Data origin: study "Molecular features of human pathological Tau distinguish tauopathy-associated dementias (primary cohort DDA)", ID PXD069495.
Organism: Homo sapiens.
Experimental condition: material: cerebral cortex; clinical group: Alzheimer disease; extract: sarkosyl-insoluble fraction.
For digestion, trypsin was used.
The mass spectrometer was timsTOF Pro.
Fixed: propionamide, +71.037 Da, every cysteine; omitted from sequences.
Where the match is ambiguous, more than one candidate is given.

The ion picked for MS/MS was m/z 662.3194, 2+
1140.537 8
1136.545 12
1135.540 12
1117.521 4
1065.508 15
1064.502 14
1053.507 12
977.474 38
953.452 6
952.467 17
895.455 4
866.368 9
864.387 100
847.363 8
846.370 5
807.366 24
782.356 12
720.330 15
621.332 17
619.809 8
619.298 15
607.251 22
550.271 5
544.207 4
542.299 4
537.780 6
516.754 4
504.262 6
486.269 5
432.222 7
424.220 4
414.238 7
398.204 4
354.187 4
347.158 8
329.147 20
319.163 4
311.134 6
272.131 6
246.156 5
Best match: no peptide assigned
Measured neutral mass: 1322.624 Da